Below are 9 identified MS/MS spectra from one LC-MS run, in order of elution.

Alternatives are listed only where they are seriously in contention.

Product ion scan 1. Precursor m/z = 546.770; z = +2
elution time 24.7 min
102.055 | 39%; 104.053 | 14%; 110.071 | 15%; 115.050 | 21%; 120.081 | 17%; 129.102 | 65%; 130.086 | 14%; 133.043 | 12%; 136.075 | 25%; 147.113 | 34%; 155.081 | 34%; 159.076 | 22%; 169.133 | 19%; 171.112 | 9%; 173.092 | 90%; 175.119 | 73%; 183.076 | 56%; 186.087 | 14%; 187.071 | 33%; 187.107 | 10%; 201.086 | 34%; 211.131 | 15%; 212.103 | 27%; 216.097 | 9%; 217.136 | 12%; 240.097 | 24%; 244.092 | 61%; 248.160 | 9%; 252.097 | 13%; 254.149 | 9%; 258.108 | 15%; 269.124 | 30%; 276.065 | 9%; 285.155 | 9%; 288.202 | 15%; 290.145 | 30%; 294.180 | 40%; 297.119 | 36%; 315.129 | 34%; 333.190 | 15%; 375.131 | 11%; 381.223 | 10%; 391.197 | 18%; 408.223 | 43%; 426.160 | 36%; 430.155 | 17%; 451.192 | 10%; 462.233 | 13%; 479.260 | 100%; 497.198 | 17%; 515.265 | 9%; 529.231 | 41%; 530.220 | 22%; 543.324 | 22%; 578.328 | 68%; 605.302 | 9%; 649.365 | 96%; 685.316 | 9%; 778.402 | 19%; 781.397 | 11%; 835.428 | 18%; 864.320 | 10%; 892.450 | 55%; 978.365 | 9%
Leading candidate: EAGGEAVANFK, 0.99
Share of listed intensity explained: 67%
Annotated peaks:
102.055 | 39% a1+; 104.053 | 14% ?; 110.071 | 15% ?; 115.050 | 21% int GG; 120.081 | 17% imm. F; 129.102 | 65% y1-H2O+; 130.086 | 14% y1-NH3+; 133.043 | 12% ?; 136.075 | 25% ?; 147.113 | 34% y1+; 155.081 | 34% ?; 159.076 | 22% int GE-CO; 169.133 | 19% ?; 171.112 | 9% int AV; 173.092 | 90% a2+; 175.119 | 73% ?; 183.076 | 56% b2-H2O+; 186.087 | 14% int AN; 187.071 | 33% int GE; 187.107 | 10% ?; 201.086 | 34% b2+; 211.131 | 15% ?; 212.103 | 27% ?; 216.097 | 9% ?; 217.136 | 12% ?; 240.097 | 24% b3-H2O+; 244.092 | 61% int GGE; 248.160 | 9% ?; 252.097 | 13% ?; 254.149 | 9% ?; 258.108 | 15% b3+; 269.124 | 30% ?; 276.065 | 9% ?; 285.155 | 9% int VAN; 288.202 | 15% ?; 290.145 | 30% ?; 294.180 | 40% y2+; 297.119 | 36% b4-H2O+; 315.129 | 34% b4+; 333.190 | 15% ?; 375.131 | 11% ?; 381.223 | 10% ?; 391.197 | 18% y3-NH3+; 408.223 | 43% y3+; 426.160 | 36% b5-H2O+; 430.155 | 17% ?; 451.192 | 10% ?; 462.233 | 13% y4-NH3+; 479.260 | 100% y4+; 497.198 | 17% b6-H2O+; 515.265 | 9% ?; 529.231 | 41% ?; 530.220 | 22% ?; 543.324 | 22% ?; 578.328 | 68% y5+; 605.302 | 9% ?; 649.365 | 96% y6+; 685.316 | 9% b8+; 778.402 | 19% y7+; 781.397 | 11% ?; 835.428 | 18% y8+; 864.320 | 10% ?; 892.450 | 55% y9+; 978.365 | 9% ?

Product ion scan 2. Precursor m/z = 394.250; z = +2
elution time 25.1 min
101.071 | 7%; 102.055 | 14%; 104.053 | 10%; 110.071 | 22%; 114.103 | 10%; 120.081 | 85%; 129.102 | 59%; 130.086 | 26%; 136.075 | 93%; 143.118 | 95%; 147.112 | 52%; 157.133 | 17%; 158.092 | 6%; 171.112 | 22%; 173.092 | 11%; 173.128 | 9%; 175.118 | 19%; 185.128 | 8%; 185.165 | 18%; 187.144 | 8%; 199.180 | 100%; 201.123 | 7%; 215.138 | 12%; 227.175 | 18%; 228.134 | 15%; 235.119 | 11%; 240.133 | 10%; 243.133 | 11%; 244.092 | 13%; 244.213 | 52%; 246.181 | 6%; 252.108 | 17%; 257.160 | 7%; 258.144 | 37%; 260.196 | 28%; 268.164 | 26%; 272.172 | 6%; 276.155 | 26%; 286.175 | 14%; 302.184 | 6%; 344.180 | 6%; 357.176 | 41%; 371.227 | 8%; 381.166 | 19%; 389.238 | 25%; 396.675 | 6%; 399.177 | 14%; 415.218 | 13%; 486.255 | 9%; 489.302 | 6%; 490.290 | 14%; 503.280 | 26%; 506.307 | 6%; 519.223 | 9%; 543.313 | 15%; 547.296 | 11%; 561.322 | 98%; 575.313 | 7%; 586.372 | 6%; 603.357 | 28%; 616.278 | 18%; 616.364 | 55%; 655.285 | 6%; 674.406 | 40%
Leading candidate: IIATLEK, 0.98
Share of listed intensity explained: 39%
Annotated peaks:
101.071 | 7% ?; 102.055 | 14% imm. E; 104.053 | 10% ?; 110.071 | 22% ?; 114.103 | 10% ?; 120.081 | 85% ?; 129.102 | 59% y1-H2O+; 130.086 | 26% y1-NH3+; 136.075 | 93% ?; 143.118 | 95% ?; 147.112 | 52% y1+; 157.133 | 17% ?; 158.092 | 6% ?; 171.112 | 22% ?; 173.092 | 11% ?; 173.128 | 9% ?; 175.118 | 19% ?; 185.128 | 8% ?; 185.165 | 18% ?; 187.144 | 8% ?; 199.180 | 100% a2+; 201.123 | 7% ?; 215.138 | 12% ?; 227.175 | 18% b2+; 228.134 | 15% ?; 235.119 | 11% ?; 240.133 | 10% ?; 243.133 | 11% ?; 244.092 | 13% ?; 244.213 | 52% ?; 246.181 | 6% ?; 252.108 | 17% ?; 257.160 | 7% ?; 258.144 | 37% y2-H2O+; 260.196 | 28% ?; 268.164 | 26% int IAT-H2O; 272.172 | 6% ?; 276.155 | 26% y2+; 286.175 | 14% int IAT; 302.184 | 6% ?; 344.180 | 6% int TLE; 357.176 | 41% ?; 371.227 | 8% y3-H2O+; 381.166 | 19% ?; 389.238 | 25% y3+; 396.675 | 6% ?; 399.177 | 14% ?; 415.218 | 13% int ATLE; 486.255 | 9% ?; 489.302 | 6% ?; 490.290 | 14% y4+; 503.280 | 26% ?; 506.307 | 6% ?; 519.223 | 9% ?; 543.313 | 15% y5-H2O+; 547.296 | 11% ?; 561.322 | 98% y5+; 575.313 | 7% ?; 586.372 | 6% ?; 603.357 | 28% ?; 616.278 | 18% ?; 616.364 | 55% ?; 655.285 | 6% ?; 674.406 | 40% y6+

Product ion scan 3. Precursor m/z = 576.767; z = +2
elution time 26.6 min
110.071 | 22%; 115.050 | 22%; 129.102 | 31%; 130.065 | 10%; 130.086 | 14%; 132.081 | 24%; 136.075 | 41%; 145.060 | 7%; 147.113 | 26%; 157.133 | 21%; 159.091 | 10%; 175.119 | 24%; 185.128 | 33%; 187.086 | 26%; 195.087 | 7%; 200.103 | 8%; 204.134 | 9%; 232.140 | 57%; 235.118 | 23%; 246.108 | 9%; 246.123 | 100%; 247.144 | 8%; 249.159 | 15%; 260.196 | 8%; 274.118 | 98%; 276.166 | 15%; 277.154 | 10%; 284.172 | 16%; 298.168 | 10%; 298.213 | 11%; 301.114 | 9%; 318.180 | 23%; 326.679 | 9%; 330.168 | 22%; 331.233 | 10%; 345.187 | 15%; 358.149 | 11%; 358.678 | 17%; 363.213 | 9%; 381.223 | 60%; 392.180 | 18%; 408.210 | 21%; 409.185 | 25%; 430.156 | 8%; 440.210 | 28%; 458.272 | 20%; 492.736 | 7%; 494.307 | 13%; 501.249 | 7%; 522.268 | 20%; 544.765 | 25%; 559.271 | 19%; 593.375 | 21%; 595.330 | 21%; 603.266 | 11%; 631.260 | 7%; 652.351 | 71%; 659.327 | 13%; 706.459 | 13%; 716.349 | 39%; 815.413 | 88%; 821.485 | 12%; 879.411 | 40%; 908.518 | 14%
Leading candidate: SWYGHISM(+15.99)R, 0.99
Share of listed intensity explained: 55%
Annotated peaks:
110.071 | 22% imm. H; 115.050 | 22% ?; 129.102 | 31% ?; 130.065 | 10% ?; 130.086 | 14% ?; 132.081 | 24% ?; 136.075 | 41% imm. Y; 145.060 | 7% ?; 147.113 | 26% ?; 157.133 | 21% ?; 159.091 | 10% imm. W; 175.119 | 24% y1+; 185.128 | 33% ?; 187.086 | 26% ?; 195.087 | 7% ?; 200.103 | 8% ?; 204.134 | 9% ?; 232.140 | 57% ?; 235.118 | 23% ?; 246.108 | 9% ?; 246.123 | 100% a2+; 247.144 | 8% ?; 249.159 | 15% ?; 260.196 | 8% ?; 274.118 | 98% b2+; 276.166 | 15% ?; 277.154 | 10% ?; 284.172 | 16% ?; 298.168 | 10% y5-CH4SO++; 298.213 | 11% ?; 301.114 | 9% ?; 318.180 | 23% ?; 326.679 | 9% y6-CH4SO++; 330.168 | 22% y5++; 331.233 | 10% ?; 345.187 | 15% y3-CH4SO+; 358.149 | 11% int YGH; 358.678 | 17% y6++; 363.213 | 9% ?; 381.223 | 60% ?; 392.180 | 18% ?; 408.210 | 21% y7-CH4SO++; 409.185 | 25% y3+; 430.156 | 8% ?; 440.210 | 28% y7++; 458.272 | 20% y4-CH4SO+; 492.736 | 7% ?; 494.307 | 13% ?; 501.249 | 7% ?; 522.268 | 20% y4+; 544.765 | 25% precursor-CH4SO++; 559.271 | 19% ?; 593.375 | 21% ?; 595.330 | 21% y5-CH4SO+; 603.266 | 11% a5+; 631.260 | 7% b5+; 652.351 | 71% y6-CH4SO+; 659.327 | 13% y5+; 706.459 | 13% ?; 716.349 | 39% y6+; 815.413 | 88% y7-CH4SO+; 821.485 | 12% ?; 879.411 | 40% y7+; 908.518 | 14% ?
Probably co-isolated: SGTSDIVLPHK [z=2] - b2+ 145.060, y1+ 147.113, b3+ 246.108, y2+ 284.172, y3+ 381.223, y4+ 494.307, y5+ 593.375, y6+ 706.459, y7+ 821.485, y8+ 908.518

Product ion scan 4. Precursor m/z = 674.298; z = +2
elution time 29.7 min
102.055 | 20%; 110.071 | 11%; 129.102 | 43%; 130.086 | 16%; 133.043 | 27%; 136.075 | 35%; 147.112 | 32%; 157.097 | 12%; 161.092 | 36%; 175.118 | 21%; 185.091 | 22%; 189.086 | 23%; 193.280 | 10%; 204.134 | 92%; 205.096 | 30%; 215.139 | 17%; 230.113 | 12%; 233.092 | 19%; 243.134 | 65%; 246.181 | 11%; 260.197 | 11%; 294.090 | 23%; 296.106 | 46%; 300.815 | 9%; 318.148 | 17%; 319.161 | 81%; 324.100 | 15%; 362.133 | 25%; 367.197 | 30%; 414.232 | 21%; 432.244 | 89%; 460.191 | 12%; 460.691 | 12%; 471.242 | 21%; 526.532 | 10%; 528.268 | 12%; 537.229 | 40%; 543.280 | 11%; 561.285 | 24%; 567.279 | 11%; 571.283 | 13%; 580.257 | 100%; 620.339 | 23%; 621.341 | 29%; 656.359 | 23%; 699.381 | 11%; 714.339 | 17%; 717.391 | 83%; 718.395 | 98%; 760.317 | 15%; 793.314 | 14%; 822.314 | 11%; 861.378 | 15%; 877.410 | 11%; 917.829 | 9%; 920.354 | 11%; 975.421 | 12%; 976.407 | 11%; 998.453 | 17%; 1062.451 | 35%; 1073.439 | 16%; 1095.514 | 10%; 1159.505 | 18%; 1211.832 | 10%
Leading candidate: TSPSNMFSEYGK, 0.99
Share of listed intensity explained: 30%
Annotated peaks:
102.055 | 20% imm. E; 110.071 | 11% ?; 129.102 | 43% y1-H2O+; 130.086 | 16% y1-NH3+; 133.043 | 27% ?; 136.075 | 35% imm. Y; 147.112 | 32% y1+; 157.097 | 12% ?; 161.092 | 36% a2+; 175.118 | 21% ?; 185.091 | 22% ?; 189.086 | 23% b2+; 193.280 | 10% ?; 204.134 | 92% y2+; 205.096 | 30% ?; 215.139 | 17% ?; 230.113 | 12% ?; 233.092 | 19% ?; 243.134 | 65% ?; 246.181 | 11% ?; 260.197 | 11% ?; 294.090 | 23% ?; 296.106 | 46% ?; 300.815 | 9% ?; 318.148 | 17% ?; 319.161 | 81% ?; 324.100 | 15% ?; 362.133 | 25% ?; 367.197 | 30% y3+; 414.232 | 21% ?; 432.244 | 89% ?; 460.191 | 12% ?; 460.691 | 12% ?; 471.242 | 21% ?; 526.532 | 10% ?; 528.268 | 12% ?; 537.229 | 40% ?; 543.280 | 11% ?; 561.285 | 24% ?; 567.279 | 11% ?; 571.283 | 13% ?; 580.257 | 100% y10++; 620.339 | 23% ?; 621.341 | 29% ?; 656.359 | 23% ?; 699.381 | 11% ?; 714.339 | 17% ?; 717.391 | 83% ?; 718.395 | 98% ?; 760.317 | 15% ?; 793.314 | 14% ?; 822.314 | 11% ?; 861.378 | 15% y7+; 877.410 | 11% ?; 917.829 | 9% ?; 920.354 | 11% ?; 975.421 | 12% y8+; 976.407 | 11% ?; 998.453 | 17% ?; 1062.451 | 35% y9+; 1073.439 | 16% ?; 1095.514 | 10% ?; 1159.505 | 18% y10+; 1211.832 | 10% ?

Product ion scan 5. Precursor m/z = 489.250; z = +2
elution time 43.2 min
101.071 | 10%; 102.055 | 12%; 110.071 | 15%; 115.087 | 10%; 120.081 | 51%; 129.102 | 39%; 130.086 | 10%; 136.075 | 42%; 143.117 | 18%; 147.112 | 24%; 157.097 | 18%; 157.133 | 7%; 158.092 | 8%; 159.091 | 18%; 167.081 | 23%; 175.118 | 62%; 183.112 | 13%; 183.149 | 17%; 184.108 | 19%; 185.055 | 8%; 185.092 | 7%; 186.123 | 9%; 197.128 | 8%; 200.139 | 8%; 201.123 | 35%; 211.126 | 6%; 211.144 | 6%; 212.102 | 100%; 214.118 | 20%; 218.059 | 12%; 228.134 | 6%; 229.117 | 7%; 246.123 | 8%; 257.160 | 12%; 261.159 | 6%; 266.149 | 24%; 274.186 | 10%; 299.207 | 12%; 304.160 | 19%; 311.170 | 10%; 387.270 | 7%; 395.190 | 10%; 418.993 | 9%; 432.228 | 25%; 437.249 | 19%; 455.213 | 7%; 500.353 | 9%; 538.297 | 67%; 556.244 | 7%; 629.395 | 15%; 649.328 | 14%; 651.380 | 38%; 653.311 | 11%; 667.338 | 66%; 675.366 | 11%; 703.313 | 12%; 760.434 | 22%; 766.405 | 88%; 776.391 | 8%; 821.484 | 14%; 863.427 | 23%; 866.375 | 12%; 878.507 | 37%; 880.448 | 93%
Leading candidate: GC(+57.02)MELLVR, 0.90
Share of listed intensity explained: 12%
Annotated peaks:
101.071 | 10% ?; 102.055 | 12% imm. E; 110.071 | 15% ?; 115.087 | 10% ?; 120.081 | 51% ?; 129.102 | 39% ?; 130.086 | 10% ?; 136.075 | 42% ?; 143.117 | 18% ?; 147.112 | 24% ?; 157.097 | 18% ?; 157.133 | 7% ?; 158.092 | 8% y1-NH3+; 159.091 | 18% ?; 167.081 | 23% ?; 175.118 | 62% y1+; 183.112 | 13% ?; 183.149 | 17% ?; 184.108 | 19% ?; 185.055 | 8% ?; 185.092 | 7% ?; 186.123 | 9% ?; 197.128 | 8% ?; 200.139 | 8% ?; 201.123 | 35% ?; 211.126 | 6% ?; 211.144 | 6% ?; 212.102 | 100% ?; 214.118 | 20% ?; 218.059 | 12% b2+; 228.134 | 6% ?; 229.117 | 7% ?; 246.123 | 8% ?; 257.160 | 12% y2-NH3+; 261.159 | 6% ?; 266.149 | 24% ?; 274.186 | 10% y2+; 299.207 | 12% ?; 304.160 | 19% ?; 311.170 | 10% ?; 387.270 | 7% y3+; 395.190 | 10% ?; 418.993 | 9% ?; 432.228 | 25% ?; 437.249 | 19% ?; 455.213 | 7% ?; 500.353 | 9% y4+; 538.297 | 67% ?; 556.244 | 7% ?; 629.395 | 15% y5+; 649.328 | 14% ?; 651.380 | 38% ?; 653.311 | 11% ?; 667.338 | 66% ?; 675.366 | 11% ?; 703.313 | 12% ?; 760.434 | 22% y6+; 766.405 | 88% ?; 776.391 | 8% ?; 821.484 | 14% ?; 863.427 | 23% ?; 866.375 | 12% ?; 878.507 | 37% ?; 880.448 | 93% ?
Probably co-isolated: VGGIYTVIR [z=2] - b2+ 157.097, b3+ 214.118, y5+ 651.380, y7+ 821.484, y8+ 878.507

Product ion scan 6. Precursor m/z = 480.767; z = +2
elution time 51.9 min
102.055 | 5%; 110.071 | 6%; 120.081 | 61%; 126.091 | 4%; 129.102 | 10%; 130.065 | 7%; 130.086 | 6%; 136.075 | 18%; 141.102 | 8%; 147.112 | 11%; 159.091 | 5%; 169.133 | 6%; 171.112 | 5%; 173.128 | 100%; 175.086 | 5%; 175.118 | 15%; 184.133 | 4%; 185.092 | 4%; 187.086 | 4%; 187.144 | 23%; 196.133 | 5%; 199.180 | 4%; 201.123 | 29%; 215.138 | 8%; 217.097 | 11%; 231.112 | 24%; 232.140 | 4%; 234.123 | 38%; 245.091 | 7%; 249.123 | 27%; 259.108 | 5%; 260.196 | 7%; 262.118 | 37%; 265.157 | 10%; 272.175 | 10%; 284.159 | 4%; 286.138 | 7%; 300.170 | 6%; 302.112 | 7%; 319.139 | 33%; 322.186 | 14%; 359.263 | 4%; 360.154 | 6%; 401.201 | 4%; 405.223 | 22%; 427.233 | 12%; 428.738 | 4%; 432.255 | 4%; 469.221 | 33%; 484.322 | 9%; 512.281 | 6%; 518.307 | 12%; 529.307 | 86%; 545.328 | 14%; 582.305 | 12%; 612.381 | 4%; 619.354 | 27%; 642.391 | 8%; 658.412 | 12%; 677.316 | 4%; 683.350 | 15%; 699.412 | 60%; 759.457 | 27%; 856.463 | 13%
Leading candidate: NFGLPSIGR, 0.99
Share of listed intensity explained: 38%
Annotated peaks:
102.055 | 5% ?; 110.071 | 6% ?; 120.081 | 61% imm. F; 126.091 | 4% ?; 129.102 | 10% ?; 130.065 | 7% ?; 130.086 | 6% ?; 136.075 | 18% ?; 141.102 | 8% ?; 147.112 | 11% ?; 159.091 | 5% ?; 169.133 | 6% ?; 171.112 | 5% ?; 173.128 | 100% ?; 175.086 | 5% ?; 175.118 | 15% y1+; 184.133 | 4% ?; 185.092 | 4% ?; 187.086 | 4% ?; 187.144 | 23% ?; 196.133 | 5% ?; 199.180 | 4% ?; 201.123 | 29% ?; 215.138 | 8% ?; 217.097 | 11% ?; 231.112 | 24% ?; 232.140 | 4% y2+; 234.123 | 38% a2+; 245.091 | 7% b2-NH3+; 249.123 | 27% ?; 259.108 | 5% ?; 260.196 | 7% ?; 262.118 | 37% b2+; 265.157 | 10% y5++; 272.175 | 10% ?; 284.159 | 4% ?; 286.138 | 7% ?; 300.170 | 6% ?; 302.112 | 7% b3-NH3+; 319.139 | 33% b3+; 322.186 | 14% ?; 359.263 | 4% ?; 360.154 | 6% ?; 401.201 | 4% ?; 405.223 | 22% ?; 427.233 | 12% ?; 428.738 | 4% ?; 432.255 | 4% y4+; 469.221 | 33% ?; 484.322 | 9% ?; 512.281 | 6% y5-NH3+; 518.307 | 12% ?; 529.307 | 86% y5+; 545.328 | 14% ?; 582.305 | 12% ?; 612.381 | 4% ?; 619.354 | 27% ?; 642.391 | 8% y6+; 658.412 | 12% ?; 677.316 | 4% ?; 683.350 | 15% ?; 699.412 | 60% y7+; 759.457 | 27% ?; 856.463 | 13% ?

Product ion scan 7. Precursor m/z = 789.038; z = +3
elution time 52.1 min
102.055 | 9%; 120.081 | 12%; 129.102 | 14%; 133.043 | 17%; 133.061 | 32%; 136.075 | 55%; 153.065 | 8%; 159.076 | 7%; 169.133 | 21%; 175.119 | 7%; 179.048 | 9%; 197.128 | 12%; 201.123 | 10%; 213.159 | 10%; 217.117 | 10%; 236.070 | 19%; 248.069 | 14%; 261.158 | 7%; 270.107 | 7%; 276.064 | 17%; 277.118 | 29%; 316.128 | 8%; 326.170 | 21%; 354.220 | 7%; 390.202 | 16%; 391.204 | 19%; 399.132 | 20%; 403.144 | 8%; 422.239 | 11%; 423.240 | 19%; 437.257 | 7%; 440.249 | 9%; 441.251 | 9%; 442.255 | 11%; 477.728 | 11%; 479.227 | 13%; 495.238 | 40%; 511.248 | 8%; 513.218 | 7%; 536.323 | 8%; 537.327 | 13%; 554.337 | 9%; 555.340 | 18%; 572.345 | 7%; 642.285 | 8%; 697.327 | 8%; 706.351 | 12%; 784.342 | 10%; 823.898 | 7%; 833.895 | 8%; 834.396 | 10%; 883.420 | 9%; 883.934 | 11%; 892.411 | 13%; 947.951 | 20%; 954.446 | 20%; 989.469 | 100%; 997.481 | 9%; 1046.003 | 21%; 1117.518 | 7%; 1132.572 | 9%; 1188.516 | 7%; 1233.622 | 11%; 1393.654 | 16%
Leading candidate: ASEDGPVQVAYSTAPGEGGIMSNK, 0.90
Share of listed intensity explained: 37%
Annotated peaks:
102.055 | 9% imm. E; 120.081 | 12% ?; 129.102 | 14% y1-H2O+; 133.043 | 17% ?; 133.061 | 32% ?; 136.075 | 55% imm. Y; 153.065 | 8% ?; 159.076 | 7% b2+; 169.133 | 21% ?; 175.119 | 7% ?; 179.048 | 9% ?; 197.128 | 12% ?; 201.123 | 10% ?; 213.159 | 10% ?; 217.117 | 10% ?; 236.070 | 19% ?; 248.069 | 14% ?; 261.158 | 7% y2+; 270.107 | 7% b3-H2O+; 276.064 | 17% ?; 277.118 | 29% ?; 316.128 | 8% ?; 326.170 | 21% ?; 354.220 | 7% ?; 390.202 | 16% ?; 391.204 | 19% ?; 399.132 | 20% ?; 403.144 | 8% b4+; 422.239 | 11% ?; 423.240 | 19% ?; 437.257 | 7% ?; 440.249 | 9% ?; 441.251 | 9% ?; 442.255 | 11% ?; 477.728 | 11% ?; 479.227 | 13% y4+; 495.238 | 40% y10++; 511.248 | 8% int PGEGGI; 513.218 | 7% ?; 536.323 | 8% ?; 537.327 | 13% ?; 554.337 | 9% ?; 555.340 | 18% ?; 572.345 | 7% ?; 642.285 | 8% ?; 697.327 | 8% y14-H2O++; 706.351 | 12% y7+; 784.342 | 10% b8+; 823.898 | 7% ?; 833.895 | 8% ?; 834.396 | 10% ?; 883.420 | 9% b9+; 883.934 | 11% ?; 892.411 | 13% y9+; 947.951 | 20% ?; 954.446 | 20% b10+; 989.469 | 100% y10+; 997.481 | 9% ?; 1046.003 | 21% ?; 1117.518 | 7% b11+; 1132.572 | 9% ?; 1188.516 | 7% ?; 1233.622 | 11% ?; 1393.654 | 16% ?

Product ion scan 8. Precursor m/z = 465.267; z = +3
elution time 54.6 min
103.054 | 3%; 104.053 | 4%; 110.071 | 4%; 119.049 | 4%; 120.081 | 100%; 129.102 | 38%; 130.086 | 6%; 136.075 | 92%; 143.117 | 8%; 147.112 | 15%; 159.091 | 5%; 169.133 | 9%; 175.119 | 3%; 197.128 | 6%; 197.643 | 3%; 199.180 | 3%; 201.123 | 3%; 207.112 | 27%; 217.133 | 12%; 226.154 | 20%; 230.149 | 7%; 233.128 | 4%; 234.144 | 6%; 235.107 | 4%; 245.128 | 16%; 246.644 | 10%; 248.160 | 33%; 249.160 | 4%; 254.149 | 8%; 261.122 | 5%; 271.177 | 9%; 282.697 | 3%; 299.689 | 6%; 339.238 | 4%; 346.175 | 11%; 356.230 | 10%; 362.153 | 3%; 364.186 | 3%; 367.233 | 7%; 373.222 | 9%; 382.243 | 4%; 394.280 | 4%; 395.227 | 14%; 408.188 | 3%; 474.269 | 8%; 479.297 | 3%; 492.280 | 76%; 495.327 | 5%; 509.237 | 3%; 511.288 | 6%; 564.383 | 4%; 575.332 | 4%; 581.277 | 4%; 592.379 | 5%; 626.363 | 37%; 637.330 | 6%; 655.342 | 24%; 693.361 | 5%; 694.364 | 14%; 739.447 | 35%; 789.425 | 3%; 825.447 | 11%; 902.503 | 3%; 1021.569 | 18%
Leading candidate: FPKPVGIYPFTK, 0.99
Share of listed intensity explained: 81%
Annotated peaks:
103.054 | 3% ?; 104.053 | 4% ?; 110.071 | 4% ?; 119.049 | 4% ?; 120.081 | 100% imm. F; 129.102 | 38% y1-H2O+; 130.086 | 6% y1-NH3+; 136.075 | 92% imm. Y; 143.117 | 8% ?; 147.112 | 15% y1+; 159.091 | 5% ?; 169.133 | 9% int PV-CO; 175.119 | 3% ?; 197.128 | 6% int PV; 197.643 | 3% ?; 199.180 | 3% ?; 201.123 | 3% ?; 207.112 | 27% ?; 217.133 | 12% a2+; 226.154 | 20% int PK; 230.149 | 7% y2-H2O+; 233.128 | 4% int YP-CO; 234.144 | 6% ?; 235.107 | 4% ?; 245.128 | 16% b2+; 246.644 | 10% y4++; 248.160 | 33% y2+; 249.160 | 4% ?; 254.149 | 8% int PVG; 261.122 | 5% int YP; 271.177 | 9% ?; 282.697 | 3% ?; 299.689 | 6% ?; 339.238 | 4% ?; 346.175 | 11% int PFT; 356.230 | 10% ?; 362.153 | 3% ?; 364.186 | 3% ?; 367.233 | 7% int PVGI; 373.222 | 9% b3+; 382.243 | 4% int KPVG; 394.280 | 4% ?; 395.227 | 14% y3+; 408.188 | 3% int YPF; 474.269 | 8% y4-H2O+; 479.297 | 3% int PKPVG; 492.280 | 76% y4+; 495.327 | 5% ?; 509.237 | 3% int YPFT; 511.288 | 6% y9++; 564.383 | 4% ?; 575.332 | 4% y10++; 581.277 | 4% ?; 592.379 | 5% int PKPVGI; 626.363 | 37% b6+; 637.330 | 6% y5-H2O+; 655.342 | 24% y5+; 693.361 | 5% ?; 694.364 | 14% ?; 739.447 | 35% b7+; 789.425 | 3% ?; 825.447 | 11% y7+; 902.503 | 3% b8+; 1021.569 | 18% y9+

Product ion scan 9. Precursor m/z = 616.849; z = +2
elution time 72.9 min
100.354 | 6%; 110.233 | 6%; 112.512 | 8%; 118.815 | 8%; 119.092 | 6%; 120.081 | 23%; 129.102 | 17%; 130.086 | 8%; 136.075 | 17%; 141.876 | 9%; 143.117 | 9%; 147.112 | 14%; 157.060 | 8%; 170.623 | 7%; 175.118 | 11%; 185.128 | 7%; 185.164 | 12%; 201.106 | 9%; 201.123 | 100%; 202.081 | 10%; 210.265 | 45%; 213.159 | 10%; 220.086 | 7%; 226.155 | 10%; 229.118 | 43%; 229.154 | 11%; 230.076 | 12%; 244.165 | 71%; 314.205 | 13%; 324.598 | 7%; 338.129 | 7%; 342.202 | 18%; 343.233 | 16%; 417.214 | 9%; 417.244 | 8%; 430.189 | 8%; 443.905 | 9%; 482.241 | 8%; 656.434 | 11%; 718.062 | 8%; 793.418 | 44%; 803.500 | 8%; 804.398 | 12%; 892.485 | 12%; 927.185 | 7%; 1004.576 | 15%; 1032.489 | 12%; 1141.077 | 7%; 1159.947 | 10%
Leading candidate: DLNSFSILVPK, 0.99
Share of listed intensity explained: 52%
Annotated peaks:
100.354 | 6% ?; 110.233 | 6% ?; 112.512 | 8% ?; 118.815 | 8% ?; 119.092 | 6% ?; 120.081 | 23% imm. F; 129.102 | 17% y1-H2O+; 130.086 | 8% y1-NH3+; 136.075 | 17% ?; 141.876 | 9% ?; 143.117 | 9% ?; 147.112 | 14% y1+; 157.060 | 8% ?; 170.623 | 7% ?; 175.118 | 11% ?; 185.128 | 7% ?; 185.164 | 12% int LV-CO; 201.106 | 9% ?; 201.123 | 100% a2+; 202.081 | 10% int NS; 210.265 | 45% ?; 213.159 | 10% int LV; 220.086 | 7% ?; 226.155 | 10% y2-H2O+; 229.118 | 43% b2+; 229.154 | 11% ?; 230.076 | 12% ?; 244.165 | 71% y2+; 314.205 | 13% int SIL; 324.598 | 7% ?; 338.129 | 7% ?; 342.202 | 18% ?; 343.233 | 16% y3+; 417.214 | 9% ?; 417.244 | 8% ?; 430.189 | 8% b4+; 443.905 | 9% ?; 482.241 | 8% ?; 656.434 | 11% y6+; 718.062 | 8% ?; 793.418 | 44% ?; 803.500 | 8% y7+; 804.398 | 12% ?; 892.485 | 12% ?; 927.185 | 7% ?; 1004.576 | 15% y9+; 1032.489 | 12% ?; 1141.077 | 7% ?; 1159.947 | 10% ?

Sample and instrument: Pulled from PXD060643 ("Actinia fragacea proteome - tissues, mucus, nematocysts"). Biological source: Actinia fragacea. Recorded for this sample: material: nematocysts; extract: SDT buffer protein extract, trypsin digest. enzyme=trypsin. The peptides were measured on Q Exactive HF.